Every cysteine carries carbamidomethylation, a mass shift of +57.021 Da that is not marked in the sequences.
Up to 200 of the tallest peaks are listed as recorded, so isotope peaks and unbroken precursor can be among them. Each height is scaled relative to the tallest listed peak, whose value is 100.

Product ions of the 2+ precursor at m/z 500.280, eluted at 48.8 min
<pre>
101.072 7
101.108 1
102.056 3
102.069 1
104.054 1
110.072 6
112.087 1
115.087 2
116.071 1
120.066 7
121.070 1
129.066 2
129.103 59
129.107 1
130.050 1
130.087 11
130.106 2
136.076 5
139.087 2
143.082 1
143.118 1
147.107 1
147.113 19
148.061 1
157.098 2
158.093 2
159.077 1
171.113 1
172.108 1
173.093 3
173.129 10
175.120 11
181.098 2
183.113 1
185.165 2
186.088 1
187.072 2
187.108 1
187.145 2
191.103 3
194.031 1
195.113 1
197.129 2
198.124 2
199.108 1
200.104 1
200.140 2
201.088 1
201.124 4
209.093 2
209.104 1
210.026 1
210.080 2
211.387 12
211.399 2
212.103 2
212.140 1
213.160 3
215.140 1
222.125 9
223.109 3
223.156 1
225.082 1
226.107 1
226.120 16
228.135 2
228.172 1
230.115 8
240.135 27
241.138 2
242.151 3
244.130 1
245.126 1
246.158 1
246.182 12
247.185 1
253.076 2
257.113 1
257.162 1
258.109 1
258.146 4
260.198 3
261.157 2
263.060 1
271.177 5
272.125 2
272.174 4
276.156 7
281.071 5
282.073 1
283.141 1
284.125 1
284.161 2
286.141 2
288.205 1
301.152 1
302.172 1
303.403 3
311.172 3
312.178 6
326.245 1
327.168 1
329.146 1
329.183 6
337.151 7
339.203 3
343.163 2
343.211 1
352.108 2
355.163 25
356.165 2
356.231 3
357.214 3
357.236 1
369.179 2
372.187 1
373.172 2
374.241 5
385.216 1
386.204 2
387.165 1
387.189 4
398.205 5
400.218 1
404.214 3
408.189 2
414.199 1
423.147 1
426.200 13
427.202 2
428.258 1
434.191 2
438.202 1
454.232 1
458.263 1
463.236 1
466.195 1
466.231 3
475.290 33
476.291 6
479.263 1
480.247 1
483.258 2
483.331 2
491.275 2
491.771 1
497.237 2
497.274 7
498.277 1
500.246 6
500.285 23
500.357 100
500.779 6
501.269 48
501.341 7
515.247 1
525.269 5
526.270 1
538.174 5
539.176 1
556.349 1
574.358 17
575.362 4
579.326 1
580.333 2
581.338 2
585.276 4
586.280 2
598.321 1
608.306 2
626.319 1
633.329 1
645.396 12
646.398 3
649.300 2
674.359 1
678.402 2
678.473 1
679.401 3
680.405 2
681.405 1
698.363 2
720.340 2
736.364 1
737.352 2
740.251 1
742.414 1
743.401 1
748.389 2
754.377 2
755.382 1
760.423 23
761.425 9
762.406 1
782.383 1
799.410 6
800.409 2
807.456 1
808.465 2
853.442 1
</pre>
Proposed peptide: [Gln->pyro-Glu]-QKDAVTQVK (almost certain, 99%)
Calculated monoisotopic mass: 998.5397 Da | Bond coverage: 7 of 8 | Precursor neutral mass: 998.545 Da | Stretches of unproven order: Q1-K2
Matched peaks: 101.072: imm. Q, 101.108: imm. K, 129.103: y1-H2O, 130.087: y1-NH3, 143.118: int AV-CO, 147.113: y1, 159.077: int DA-CO, 171.113: int AV, 173.129: int VT-CO, 183.113: int VT-H2O, 187.072: int DA, 200.140: int QV-CO, 201.124: int VT, 212.103: int TQ-H2O, 212.140: a2, 222.125: b2-H2O, 223.109: b2-NH3, 228.135: int QV, 228.172: y2-H2O, 230.115: int TQ, 240.135: b2, 241.138: b2 13C, 244.130: int KD, 246.182: y2, 247.185: y2 13C, 286.141: int DAV, 311.172: int VTQ-H2O, 327.168: a3, 329.183: int VTQ, 337.151: b3-H2O, 355.163: b3, 356.165: b3 13C, 356.231: y3-H2O, 357.214: y3-NH3, 357.236: y3-H2O 13C, 369.179: b7-NH3²⁺, 374.241: y3, 387.189: int DAVT, 398.205: a4, 400.218: int AVTQ, 408.189: b4-H2O, 426.200: b4, 427.202: b4 13C, 458.263: y4-NH3, 475.290: y4, 476.291: y4 13C, 491.275: precursor-H2O²⁺, 497.274: a5, 498.277: a5 13C, 525.269: b5, 526.270: b5 13C, 556.349: y5-H2O, 574.358: y5, 575.362: y5 13C, 598.321: a6, 608.306: b6-H2O, 626.319: b6, 645.396: y6, 646.398: y6 13C, 736.364: b7-H2O, 737.352: b7-NH3, 742.414: y7-H2O, 743.401: y7-NH3, 754.377: b7, 755.382: b7 13C, 760.423: y7, 761.425: y7 13C, 853.442: b8

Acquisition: The biological material was derived from Drosophila melanogaster. Digestion protease: trypsin. Fragmentation method: HCD.